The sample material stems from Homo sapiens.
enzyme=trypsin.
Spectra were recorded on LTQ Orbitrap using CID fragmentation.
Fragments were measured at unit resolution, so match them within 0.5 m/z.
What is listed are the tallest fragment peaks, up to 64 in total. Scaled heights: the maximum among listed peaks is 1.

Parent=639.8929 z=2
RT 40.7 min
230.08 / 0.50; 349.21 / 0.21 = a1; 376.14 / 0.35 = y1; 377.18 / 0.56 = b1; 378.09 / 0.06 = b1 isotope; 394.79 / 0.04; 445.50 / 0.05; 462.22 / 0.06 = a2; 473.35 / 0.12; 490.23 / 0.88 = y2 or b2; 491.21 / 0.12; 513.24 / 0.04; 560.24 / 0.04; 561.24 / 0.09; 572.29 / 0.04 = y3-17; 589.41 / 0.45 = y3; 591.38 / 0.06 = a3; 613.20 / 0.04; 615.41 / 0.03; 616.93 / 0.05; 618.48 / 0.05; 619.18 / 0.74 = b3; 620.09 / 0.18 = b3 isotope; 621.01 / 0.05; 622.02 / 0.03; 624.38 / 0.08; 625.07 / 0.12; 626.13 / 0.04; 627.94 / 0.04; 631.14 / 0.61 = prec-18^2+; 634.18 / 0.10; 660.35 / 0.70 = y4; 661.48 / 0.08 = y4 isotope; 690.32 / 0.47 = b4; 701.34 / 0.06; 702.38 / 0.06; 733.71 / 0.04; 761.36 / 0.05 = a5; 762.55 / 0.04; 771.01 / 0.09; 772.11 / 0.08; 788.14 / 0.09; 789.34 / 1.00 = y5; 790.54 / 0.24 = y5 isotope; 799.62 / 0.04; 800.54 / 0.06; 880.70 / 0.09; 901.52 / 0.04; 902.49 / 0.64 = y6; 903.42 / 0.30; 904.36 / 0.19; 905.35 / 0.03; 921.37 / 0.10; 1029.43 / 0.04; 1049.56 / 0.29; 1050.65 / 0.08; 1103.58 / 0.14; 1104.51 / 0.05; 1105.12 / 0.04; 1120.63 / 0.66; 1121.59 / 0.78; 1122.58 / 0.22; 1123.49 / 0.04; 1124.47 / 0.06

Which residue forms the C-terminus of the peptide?
That is lysine (K).

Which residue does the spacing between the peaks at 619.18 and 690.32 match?
Gap 71.14: alanine (A), residue mass 71.04.

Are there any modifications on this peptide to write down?
Yes, list a TMT 6/10/11-plex tag on the N-terminus and a TMT 6/10/11-plex tag on K7.

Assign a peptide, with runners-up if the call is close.
1. [TMT6plex]-FLEAVNK[TMT6plex] | 99%

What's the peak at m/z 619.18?
m/z 619.18 is labelled b3, which refers to the first 3 residues (FLE), charge 1+.

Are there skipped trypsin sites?
Zero missed sites.

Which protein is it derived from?
Protein lifeguard 4 (TMBIM4, Q9HC24), residues 231 to 237 (shared; other genes: 1).

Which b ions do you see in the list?
b1, b3 and b4.